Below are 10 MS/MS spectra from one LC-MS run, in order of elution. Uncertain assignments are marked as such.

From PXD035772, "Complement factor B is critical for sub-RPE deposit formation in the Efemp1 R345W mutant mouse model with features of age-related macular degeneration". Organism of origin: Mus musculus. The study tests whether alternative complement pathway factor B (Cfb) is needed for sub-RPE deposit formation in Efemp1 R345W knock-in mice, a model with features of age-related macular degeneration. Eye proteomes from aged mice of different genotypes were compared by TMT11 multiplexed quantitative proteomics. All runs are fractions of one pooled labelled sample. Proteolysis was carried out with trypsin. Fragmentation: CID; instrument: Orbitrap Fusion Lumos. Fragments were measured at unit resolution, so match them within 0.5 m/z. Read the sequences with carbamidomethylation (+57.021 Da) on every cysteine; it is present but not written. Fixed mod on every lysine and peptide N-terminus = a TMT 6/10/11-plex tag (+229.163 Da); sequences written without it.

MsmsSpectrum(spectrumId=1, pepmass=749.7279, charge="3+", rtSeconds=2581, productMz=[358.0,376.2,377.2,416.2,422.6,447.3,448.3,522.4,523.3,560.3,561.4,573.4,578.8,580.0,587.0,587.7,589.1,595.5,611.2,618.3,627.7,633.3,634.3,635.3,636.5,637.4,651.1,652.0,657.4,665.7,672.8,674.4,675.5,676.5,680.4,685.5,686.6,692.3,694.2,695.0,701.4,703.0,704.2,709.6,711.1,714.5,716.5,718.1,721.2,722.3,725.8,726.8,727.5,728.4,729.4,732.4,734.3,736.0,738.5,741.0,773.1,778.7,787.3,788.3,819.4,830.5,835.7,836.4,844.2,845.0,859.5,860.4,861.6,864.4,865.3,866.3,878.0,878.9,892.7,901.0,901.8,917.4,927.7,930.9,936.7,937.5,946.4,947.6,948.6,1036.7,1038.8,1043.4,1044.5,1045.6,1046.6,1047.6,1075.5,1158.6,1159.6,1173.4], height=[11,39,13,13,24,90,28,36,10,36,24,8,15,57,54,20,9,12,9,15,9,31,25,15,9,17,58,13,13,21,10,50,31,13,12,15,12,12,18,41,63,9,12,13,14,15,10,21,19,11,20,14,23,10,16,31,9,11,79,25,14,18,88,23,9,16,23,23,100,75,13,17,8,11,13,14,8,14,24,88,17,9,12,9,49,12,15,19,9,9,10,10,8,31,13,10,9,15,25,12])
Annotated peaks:
y1 +K 376.2
y2 +A 447.3
y3 +L 560.3
y4 +N 674.4
y6 +NA 859.5
y7 +S 946.4
y8 +Q[+0.9840] 1075.5
y11^2 +AEE 703.0
b4 714.5
b7 +EAE 1043.4
b7^2 522.4
b8^2 +E 587.0
b9^2 +Q[+0.9840] 651.1
b10^2 +S 695.0
b12^2 +NA 787.3
b13^2 +N 844.2
b14^2 +L 901.0
b15^2 +A 936.7
y1 iso1 377.2
y2 iso1 448.3
Rank 1: RQAEEAEEQ[+0.9840]SNANLAK (40%); alternatively RQAEEAEEQSN[+0.9840]ANLAK (35%); alternatively RQAEEAEEQSNAN[+0.9840]LAK (15%)
Protein match: Myosin-8 (Myh8, P13542)

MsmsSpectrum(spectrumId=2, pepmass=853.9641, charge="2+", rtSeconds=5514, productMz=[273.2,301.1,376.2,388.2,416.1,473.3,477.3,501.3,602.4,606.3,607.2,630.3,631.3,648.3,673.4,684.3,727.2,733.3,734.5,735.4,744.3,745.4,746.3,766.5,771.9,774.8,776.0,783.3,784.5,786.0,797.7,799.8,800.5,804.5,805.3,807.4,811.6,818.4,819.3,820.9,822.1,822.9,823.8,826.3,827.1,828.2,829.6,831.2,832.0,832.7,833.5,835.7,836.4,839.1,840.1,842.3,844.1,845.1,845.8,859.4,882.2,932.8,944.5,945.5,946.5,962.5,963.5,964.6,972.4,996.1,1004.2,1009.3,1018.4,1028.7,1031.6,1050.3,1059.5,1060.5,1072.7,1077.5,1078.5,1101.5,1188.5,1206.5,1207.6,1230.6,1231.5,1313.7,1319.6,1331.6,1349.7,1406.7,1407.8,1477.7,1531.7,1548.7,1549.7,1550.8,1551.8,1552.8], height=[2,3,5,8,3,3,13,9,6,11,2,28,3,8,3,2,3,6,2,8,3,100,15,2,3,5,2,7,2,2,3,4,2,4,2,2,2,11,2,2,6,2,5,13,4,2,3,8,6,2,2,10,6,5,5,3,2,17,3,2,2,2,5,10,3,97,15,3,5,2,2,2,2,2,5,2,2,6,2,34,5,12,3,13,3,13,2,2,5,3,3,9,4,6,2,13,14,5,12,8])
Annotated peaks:
y1 +K 376.2
y2 +T 477.3
y3 +E 606.3
y4 +E 735.4
y6 +NL 962.5
y7 +N[+0.9840] 1077.5
y8 +E 1206.5
y9 +L 1319.6
y10 +S 1406.7
b1 +A 301.1
b2 +S 388.2
b3 +L 501.3
b4 +E 630.3
b5 +N[+0.9840] 745.4
b6 +N 859.4
b7 +L 972.4
b8 +E 1101.5
b9 +E 1230.6
b10 +T 1331.6
y6-NH3 945.5
y7-H2O 1059.5
y7-NH3 1060.5
y8-H2O 1188.5
b6-NH3 842.3
b10-H2O 1313.7
a1 273.2
a3 473.3
a4 602.4
precursor-H2O^2 845.1
y3 iso1 607.2
b4 iso1 631.3
b5 iso1 746.3
y6-NH3 iso1 946.5
y6 iso1 963.5
y7 iso1 1078.5
y8 iso1 1207.6
b9 iso1 1231.5
y10 iso1 1407.8
Rank 1: ASLEN[+0.9840]NLEETK (90%); alternatively ASLENN[+0.9840]LEETK (5%)
Modifications: deamidation on N5
Monoisotopic mass: 1705.9140 Da
Matched intensity: 65%
Protein match: Keratin, type I cytoskeletal 14 (Krt14, Q61781)

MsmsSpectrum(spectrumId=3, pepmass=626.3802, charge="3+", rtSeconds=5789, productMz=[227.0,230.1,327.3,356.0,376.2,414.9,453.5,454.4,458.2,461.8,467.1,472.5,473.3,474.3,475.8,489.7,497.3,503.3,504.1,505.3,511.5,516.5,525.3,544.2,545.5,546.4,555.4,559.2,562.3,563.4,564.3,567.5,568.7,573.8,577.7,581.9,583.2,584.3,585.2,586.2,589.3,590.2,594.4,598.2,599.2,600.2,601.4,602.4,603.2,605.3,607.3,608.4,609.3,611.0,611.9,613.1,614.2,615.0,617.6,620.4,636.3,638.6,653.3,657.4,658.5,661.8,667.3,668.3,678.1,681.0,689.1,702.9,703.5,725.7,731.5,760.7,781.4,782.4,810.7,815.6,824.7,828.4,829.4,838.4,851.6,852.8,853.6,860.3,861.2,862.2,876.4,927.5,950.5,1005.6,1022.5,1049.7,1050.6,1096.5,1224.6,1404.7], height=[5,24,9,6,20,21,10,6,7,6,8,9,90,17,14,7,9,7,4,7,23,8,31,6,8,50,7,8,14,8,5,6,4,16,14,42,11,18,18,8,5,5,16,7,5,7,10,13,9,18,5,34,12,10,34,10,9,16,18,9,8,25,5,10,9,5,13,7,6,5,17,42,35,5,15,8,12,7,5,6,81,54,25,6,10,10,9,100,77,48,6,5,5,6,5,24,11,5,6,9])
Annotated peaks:
y1 +K 376.2
y2 +P 473.3
y3 +E 602.4
y4 +E 731.5
y5 +P 828.4
y5^2 414.9
y6 +V 927.5
y9 +PVT 1224.6
b3 +PAV 497.3
b4 +R 653.3
b7 +PVT 950.5
b7^2 475.8
b8 +V 1049.7
b8^2 525.3
b9^2 +P 573.8
b10^2 +E 638.6
b11 +E 1404.7
b11^2 702.9
y3-H2O 584.3
y3-NH3 585.2
b4-NH3 636.3
b1 or b4^2 327.3
precursor-H2O^3 620.4
y2 iso1 474.3
y3-NH3 iso1 586.2
y5 iso1 829.4
b8 iso1 1050.6
Rank 1: PAVRPVTVPEEPK (99%)
Modifications: only the fixed ones
Monoisotopic mass: 1876.1188 Da
Matched intensity: 33%
Protein match: Titin (Ttn, A2ASS6)

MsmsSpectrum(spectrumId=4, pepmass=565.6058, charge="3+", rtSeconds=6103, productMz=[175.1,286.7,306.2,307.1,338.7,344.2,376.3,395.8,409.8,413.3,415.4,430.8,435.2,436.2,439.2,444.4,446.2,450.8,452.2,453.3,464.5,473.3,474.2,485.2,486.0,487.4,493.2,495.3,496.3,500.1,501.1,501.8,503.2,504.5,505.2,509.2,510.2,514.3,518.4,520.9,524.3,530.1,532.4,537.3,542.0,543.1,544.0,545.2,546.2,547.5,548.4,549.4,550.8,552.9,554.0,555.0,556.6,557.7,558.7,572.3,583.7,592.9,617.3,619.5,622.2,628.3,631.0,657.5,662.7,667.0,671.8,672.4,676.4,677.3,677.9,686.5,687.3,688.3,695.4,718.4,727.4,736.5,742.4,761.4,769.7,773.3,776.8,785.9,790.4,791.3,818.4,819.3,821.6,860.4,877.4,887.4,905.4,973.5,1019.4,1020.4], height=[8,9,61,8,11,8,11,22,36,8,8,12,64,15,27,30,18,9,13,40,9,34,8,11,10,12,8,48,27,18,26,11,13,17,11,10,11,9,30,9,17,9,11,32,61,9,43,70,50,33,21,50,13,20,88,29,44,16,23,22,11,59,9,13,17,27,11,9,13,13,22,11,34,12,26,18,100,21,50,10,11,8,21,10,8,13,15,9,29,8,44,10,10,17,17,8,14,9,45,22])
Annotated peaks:
y1 +R 175.1
y2 +M 306.2
y3 +E 435.2
y5 +IQ 676.4
y6 +N 790.4
y6^2 395.8
y7 +S 877.4
y7^2 439.2
b1 +N 344.2
b2 +E 473.3
b3 +V 572.3
b4 +D 687.3
b5 +M 818.4
b6 +S 905.4
b6^2 453.3
b7 +N 1019.4
b7^2 510.2
b9^2 +IQ 631.0
b10^2 +E 695.4
b6-H2O 887.4
b6-H2O^2 444.4
y3 iso1 436.2
b2 iso1 474.2
y5 iso1 677.3
b4 iso1 688.3
y6 iso1 791.3
b5 iso1 819.3
b7 iso1 1020.4
Rank 1: NEVDMSNIQEMR (99%)
Modifications: only the fixed ones
Monoisotopic mass: 1693.7966 Da
Matched intensity: 35%
Protein match: Dihydrolipoyllysine-residue succinyltransferase component of 2-oxoglutarate dehydrogenase complex, mitochondrial (Dlst, Q9D2G2)

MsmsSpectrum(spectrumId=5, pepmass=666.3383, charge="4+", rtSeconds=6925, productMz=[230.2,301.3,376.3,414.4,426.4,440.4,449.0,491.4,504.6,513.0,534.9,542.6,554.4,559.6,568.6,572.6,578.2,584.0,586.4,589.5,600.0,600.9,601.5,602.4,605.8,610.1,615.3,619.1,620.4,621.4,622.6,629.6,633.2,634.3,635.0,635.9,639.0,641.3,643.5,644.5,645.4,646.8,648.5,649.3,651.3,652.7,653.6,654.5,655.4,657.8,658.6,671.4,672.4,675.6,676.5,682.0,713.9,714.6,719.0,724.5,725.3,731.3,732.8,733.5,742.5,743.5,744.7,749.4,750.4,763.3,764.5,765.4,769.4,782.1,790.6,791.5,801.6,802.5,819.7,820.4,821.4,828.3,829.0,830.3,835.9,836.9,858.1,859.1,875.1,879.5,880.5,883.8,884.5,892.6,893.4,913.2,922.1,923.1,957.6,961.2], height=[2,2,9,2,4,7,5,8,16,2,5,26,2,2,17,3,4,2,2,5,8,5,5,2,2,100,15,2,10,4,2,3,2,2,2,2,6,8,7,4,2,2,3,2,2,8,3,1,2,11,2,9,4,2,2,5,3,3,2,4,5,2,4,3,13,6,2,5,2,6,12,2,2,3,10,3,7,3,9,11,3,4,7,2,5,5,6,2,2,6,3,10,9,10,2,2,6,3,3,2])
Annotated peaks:
y1 +K 376.3
y2 +D 491.4
y3 +E 620.4
y4 +E 749.4
y5 +A 820.4
y9^2 657.8
y11^2 +TL 764.5
y13^2 +QQ 892.6
y14^3 +H 641.3
b2 +AL 414.4
b4 +QE 671.4
b5 +A 742.5
b6 +H 879.5
b7^2 +Q 504.6
b8^2 +Q 568.6
b9-H2O^2 610.1
y3 iso1 621.4
b4 iso1 672.4
b5 iso1 743.5
y4 iso1 750.4
y5 iso1 821.4
b6 iso1 880.5
Rank 1: ALQEAHQQTLDDLQAEEDK, carrying a sodium ion in place of a proton (+21.982 Da) at an undetermined site (90%)

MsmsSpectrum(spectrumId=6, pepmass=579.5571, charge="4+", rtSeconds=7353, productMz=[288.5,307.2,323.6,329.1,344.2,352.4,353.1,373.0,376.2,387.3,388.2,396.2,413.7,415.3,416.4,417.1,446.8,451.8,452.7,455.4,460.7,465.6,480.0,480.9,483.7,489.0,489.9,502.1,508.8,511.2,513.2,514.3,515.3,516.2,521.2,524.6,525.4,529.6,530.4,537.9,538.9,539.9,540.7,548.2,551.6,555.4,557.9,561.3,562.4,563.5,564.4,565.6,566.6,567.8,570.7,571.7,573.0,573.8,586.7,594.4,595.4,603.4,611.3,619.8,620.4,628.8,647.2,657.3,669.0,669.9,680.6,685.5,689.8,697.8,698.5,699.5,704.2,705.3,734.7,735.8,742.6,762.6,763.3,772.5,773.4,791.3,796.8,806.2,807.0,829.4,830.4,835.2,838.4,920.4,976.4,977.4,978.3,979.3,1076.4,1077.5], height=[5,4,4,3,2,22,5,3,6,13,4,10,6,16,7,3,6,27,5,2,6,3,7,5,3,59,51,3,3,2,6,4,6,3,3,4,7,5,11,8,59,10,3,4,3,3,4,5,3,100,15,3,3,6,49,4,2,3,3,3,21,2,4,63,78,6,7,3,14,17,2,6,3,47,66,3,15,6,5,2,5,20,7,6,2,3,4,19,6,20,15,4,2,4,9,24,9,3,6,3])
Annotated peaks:
y1 +K 376.2
y4^2 +GNR 352.4
y7^2 +FFQ 563.5
y8^2 +L 619.8
y10^2 +GV 697.8
y11^2 +E 762.6
y12^2 +S 806.2
b4 704.2
b5 +S 791.3
b5^2 396.2
b6 +E 920.4
b7 +G 977.4
b8 +V 1076.4
b8^2 538.9
b9^2 +L 595.4
b10^2 +F 669.0
b4 iso1 705.3
b7 iso1 978.3
b8 iso1 1077.5
Rank 1: GECQSEGVLFFQGNRK picked at isotope +1 (99%)
Modifications: only the fixed ones
Monoisotopic mass: 2313.1941 Da
Matched intensity: 38%

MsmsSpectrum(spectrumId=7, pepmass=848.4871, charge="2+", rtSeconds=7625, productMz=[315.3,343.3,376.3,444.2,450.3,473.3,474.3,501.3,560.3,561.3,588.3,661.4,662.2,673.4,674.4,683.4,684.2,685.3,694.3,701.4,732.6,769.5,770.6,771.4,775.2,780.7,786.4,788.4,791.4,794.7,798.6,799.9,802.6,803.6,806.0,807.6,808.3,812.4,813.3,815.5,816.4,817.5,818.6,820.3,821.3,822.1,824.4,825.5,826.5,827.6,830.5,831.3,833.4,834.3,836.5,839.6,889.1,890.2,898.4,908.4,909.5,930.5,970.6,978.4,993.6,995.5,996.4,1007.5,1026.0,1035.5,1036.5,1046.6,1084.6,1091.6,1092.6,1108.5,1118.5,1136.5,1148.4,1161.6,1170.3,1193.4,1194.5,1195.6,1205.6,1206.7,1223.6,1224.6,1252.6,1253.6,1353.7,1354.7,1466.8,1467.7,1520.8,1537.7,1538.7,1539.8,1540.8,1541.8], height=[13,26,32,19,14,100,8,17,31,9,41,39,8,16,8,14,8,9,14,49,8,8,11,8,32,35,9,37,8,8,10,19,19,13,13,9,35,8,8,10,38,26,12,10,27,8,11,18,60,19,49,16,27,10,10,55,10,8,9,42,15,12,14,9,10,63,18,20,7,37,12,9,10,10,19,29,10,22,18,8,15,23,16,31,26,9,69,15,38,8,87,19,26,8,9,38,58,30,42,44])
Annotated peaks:
y1 +K 376.3
y3 +SP 560.3
y4 +T 661.4
y6 +GW[+3.9949] 908.4
y7 +S 995.5
y8 +L 1108.5
y9 +S 1195.6
y10 +G 1252.6
y11 +T 1353.7
b1 +L 343.3
b2 +T 444.2
b3 +G 501.3
b4 +S 588.3
b5 +L 701.4
b6 +S 788.4
b8 +GW[+3.9949] 1035.5
b9 +T 1136.5
b10 +S 1223.6
b5-H2O 683.4
b9-H2O 1118.5
b10-H2O 1205.6
a1 315.3
a5 673.4
a8 1007.5
y2 or a3 473.3
precursor-H2O^2 839.6
y3 iso1 561.3
y4 iso1 662.2
y6 iso1 909.5
y7 iso1 996.4
b8 iso1 1036.5
b10-H2O iso1 1206.7
b10 iso1 1224.6
y10 iso1 1253.6
y11 iso1 1354.7
Rank 1: LTGSLSGW[+3.9949]TSPK (90%)
Modifications: oxidation to kynurenine on W8
Monoisotopic mass: 1694.9609 Da
Matched intensity: 49%
Protein match: Aconitate hydratase, mitochondrial (Aco2, Q99KI0)

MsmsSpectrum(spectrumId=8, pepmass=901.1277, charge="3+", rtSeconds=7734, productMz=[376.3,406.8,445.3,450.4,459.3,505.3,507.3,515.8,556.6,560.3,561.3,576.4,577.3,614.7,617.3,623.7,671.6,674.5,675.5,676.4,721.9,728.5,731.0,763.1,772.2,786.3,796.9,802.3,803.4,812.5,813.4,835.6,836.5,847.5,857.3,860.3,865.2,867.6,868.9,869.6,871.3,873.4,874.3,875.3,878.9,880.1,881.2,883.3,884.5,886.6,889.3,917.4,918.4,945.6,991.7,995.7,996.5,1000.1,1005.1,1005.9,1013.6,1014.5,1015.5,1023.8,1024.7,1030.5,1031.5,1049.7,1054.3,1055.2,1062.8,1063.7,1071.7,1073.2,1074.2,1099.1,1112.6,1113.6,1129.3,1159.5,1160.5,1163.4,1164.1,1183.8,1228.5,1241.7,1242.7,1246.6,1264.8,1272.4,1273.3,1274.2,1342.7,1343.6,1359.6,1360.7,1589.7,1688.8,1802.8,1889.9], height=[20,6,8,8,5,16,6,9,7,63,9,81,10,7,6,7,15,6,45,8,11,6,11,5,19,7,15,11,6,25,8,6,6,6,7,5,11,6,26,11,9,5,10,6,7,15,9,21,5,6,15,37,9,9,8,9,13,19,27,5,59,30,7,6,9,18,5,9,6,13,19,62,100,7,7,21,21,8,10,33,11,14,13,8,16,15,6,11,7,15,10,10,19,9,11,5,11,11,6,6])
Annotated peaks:
y1 +K 376.3
y2 +E 505.3
y3 +A 576.4
y4 +V 675.5
y5 +H 812.5
y5^2 406.8
y6^2 +S 450.4
y7 +N 1013.6
y7^2 507.3
y8 +V 1112.6
y9 +E 1241.7
y10 +T 1342.7
y11^2 +L 728.5
y12^2 +S 772.2
y18^2 1071.7
y19^2 +N[+0.9840] 1129.3
b2 +NT 445.3
b3 +N[+0.9840] 560.3
b4 +G 617.3
b6 +GQ 802.3
b7 +D 917.4
b8 +L 1030.5
b8^2 515.8
b9 +E 1159.5
b10 +S 1246.6
b10^2 623.7
b11 +L 1359.6
b12^2 +T 731.0
b13 +E 1589.7
b14 +V 1688.8
b15 +N 1802.8
b16 +S 1889.9
b16^2 945.6
b18^2 +HV 1063.7
b19^2 +A 1099.1
b20^2 +E 1163.4
y7-NH3 996.5
b10-H2O 1228.5
b12-H2O^2 721.9
b13-H2O^2 786.3
b17-H2O^2 1005.1
b3 iso1 561.3
y3 iso1 577.3
y4 iso1 676.4
b6 iso1 803.4
y5 iso1 813.4
b7 iso1 918.4
b8 iso1 1031.5
y8 iso1 1113.6
b9 iso1 1160.5
y9 iso1 1242.7
y10 iso1 1343.6
b11 iso1 1360.7
Rank 1: NTN[+0.9840]GGQDLESLTEVNSHVAEK (98%)
Modifications: deamidation on N3
Monoisotopic mass: 2700.3608 Da
Matched intensity: 68%
Protein match: Sciellin (Scel, Q9EQG3)

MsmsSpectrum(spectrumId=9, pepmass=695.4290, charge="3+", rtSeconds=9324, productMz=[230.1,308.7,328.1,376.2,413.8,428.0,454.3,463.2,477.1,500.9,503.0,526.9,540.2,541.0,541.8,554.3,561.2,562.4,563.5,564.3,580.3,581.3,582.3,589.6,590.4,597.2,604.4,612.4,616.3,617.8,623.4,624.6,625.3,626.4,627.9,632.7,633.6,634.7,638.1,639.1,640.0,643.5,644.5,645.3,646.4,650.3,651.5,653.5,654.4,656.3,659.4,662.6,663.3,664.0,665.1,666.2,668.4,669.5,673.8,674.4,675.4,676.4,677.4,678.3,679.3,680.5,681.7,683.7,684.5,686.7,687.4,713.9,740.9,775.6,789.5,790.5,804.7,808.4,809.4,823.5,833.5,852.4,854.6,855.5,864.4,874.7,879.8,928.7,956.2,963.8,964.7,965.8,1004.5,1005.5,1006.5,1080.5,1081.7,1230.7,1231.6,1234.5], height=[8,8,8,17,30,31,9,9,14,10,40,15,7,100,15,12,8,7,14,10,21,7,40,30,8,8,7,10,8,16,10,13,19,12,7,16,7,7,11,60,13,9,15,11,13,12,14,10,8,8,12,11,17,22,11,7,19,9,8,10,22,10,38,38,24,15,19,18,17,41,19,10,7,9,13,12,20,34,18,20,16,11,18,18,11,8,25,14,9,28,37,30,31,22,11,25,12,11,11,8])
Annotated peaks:
y1 +K 376.2
y2 +T 477.1
y4 +LW[+31.9898] 808.4
y6 +PV 1004.5
y6^2 503.0
y8 +PE 1230.7
b2 +GK 644.5
b4 +PL 854.6
b4^2 428.0
b6 +PE 1080.5
b6^2 541.0
b7^2 +P 589.6
b8^2 +V 639.1
b10^2 +LW[+31.9898] 804.7
a2 or y8^2 616.3
y4 iso1 809.4
y6 iso1 1005.5
b6 iso1 1081.7
y8 iso1 1231.6
Rank 1: GKPLPEPVLW[+31.9898]TK (55%)

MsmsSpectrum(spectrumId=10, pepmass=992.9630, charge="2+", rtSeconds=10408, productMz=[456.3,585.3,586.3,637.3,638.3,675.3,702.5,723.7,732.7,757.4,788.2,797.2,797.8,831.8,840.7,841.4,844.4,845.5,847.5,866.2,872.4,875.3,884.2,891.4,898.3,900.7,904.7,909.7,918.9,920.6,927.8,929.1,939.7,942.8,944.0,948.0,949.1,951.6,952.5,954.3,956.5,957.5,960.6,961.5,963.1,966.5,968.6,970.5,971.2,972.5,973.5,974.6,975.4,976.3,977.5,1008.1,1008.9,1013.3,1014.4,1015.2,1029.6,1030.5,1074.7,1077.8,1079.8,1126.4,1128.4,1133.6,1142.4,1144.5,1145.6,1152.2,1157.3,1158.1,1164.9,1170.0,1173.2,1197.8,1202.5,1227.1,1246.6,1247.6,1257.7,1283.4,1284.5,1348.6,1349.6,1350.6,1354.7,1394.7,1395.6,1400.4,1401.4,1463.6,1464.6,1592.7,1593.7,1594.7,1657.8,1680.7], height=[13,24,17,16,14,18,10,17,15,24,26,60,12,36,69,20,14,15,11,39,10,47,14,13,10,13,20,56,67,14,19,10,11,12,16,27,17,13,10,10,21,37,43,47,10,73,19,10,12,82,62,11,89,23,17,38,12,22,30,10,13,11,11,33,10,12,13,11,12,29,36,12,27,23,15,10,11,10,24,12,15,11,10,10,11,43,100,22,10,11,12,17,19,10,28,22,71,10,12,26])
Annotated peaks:
y6 637.3
y8 +GF 841.4
y9 +D 956.5
y10 +G 1013.3
y14 1400.4
b2 +LL 456.3
b3 +E 585.3
b5 +GD 757.4
b6 +S 844.4
b7 +Q 972.5
b8 +G 1029.6
b9 +D 1144.5
b11 +GF 1348.6
b12 +D 1463.6
b13 +E 1592.7
b7 iso1 973.5
b8 iso1 1030.5
Rank 1: LLEGDSQGDGFDESSSL (90%)
Modifications: only the fixed ones
Monoisotopic mass: 1983.9112 Da
Matched intensity: 19%
Protein match: Keratin, type I cytoskeletal 12 (Krt12, Q64291)